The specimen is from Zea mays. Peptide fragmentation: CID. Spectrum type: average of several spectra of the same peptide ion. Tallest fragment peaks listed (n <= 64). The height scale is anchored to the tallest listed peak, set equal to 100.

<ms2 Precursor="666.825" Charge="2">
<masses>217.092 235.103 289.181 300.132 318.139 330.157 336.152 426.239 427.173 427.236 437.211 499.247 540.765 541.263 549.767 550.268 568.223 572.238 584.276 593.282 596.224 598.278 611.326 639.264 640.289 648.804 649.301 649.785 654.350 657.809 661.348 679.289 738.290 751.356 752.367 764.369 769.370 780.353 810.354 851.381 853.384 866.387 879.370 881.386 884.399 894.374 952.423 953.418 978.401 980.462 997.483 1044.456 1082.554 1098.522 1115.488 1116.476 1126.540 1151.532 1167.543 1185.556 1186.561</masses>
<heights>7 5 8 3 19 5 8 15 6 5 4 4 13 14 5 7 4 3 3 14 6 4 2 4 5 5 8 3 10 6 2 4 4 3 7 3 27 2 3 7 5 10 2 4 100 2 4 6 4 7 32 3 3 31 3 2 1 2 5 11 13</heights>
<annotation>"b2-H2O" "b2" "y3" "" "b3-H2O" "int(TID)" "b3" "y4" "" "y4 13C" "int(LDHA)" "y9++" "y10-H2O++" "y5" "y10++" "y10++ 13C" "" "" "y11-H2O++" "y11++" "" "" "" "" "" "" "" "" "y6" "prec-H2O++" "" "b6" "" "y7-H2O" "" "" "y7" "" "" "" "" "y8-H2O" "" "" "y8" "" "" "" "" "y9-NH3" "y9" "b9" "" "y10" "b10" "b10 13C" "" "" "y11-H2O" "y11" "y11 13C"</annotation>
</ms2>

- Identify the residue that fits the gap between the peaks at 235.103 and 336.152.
  Measured gap 101.049 versus residue mass 101.048: a match to threonine (T).

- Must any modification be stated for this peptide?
  Modifications to report: none.

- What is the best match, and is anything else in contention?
  FSTIDDLDHAAK
Est. probability: 0.99
Other contenders: none